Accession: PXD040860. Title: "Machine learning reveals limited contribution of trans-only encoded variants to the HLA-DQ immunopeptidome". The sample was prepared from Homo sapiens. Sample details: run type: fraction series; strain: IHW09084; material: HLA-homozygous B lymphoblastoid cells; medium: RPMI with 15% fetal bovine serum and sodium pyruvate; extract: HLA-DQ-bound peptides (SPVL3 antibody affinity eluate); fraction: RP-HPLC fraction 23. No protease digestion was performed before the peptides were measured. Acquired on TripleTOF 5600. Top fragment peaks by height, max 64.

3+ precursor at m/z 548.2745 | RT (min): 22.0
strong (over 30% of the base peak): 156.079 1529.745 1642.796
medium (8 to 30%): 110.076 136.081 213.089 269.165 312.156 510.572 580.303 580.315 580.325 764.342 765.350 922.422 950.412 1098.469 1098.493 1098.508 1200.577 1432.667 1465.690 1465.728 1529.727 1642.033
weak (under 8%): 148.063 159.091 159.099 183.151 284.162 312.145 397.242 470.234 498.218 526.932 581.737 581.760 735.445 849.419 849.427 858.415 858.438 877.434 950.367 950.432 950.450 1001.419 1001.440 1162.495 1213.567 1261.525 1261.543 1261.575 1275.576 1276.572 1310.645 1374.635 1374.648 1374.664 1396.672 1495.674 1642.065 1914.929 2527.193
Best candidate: LPEM[Oxidation]RAYWPDVIH, firm
Elemental formula: C76H111N19O20S | Theoretical neutral mass: 1641.7973 Da | Precursor mass error: +2.6 ppm | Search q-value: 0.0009 | Protein match: Ribonuclease T2 (RNASET2, O00584) | Precursor neutral mass: 1641.802 Da | Order not fixed by the main ion series: E3-Y7, P9-D10
Assignments: y1 at 156.079, W immonium at 159.091, a2 at 183.151, y2 at 269.165, internal PDV at 312.156, y5 at 580.303, internal PEM[Oxidation]RAY at 764.342, y12(2+) at 765.350, a7 at 849.427, b7 at 877.434, b10 at 1275.576, b10 isotope at 1276.572, b11-64 at 1310.645, b11 at 1374.648, y11 at 1432.667, y12-64 at 1465.728, y12 at 1529.727, p at 1642.796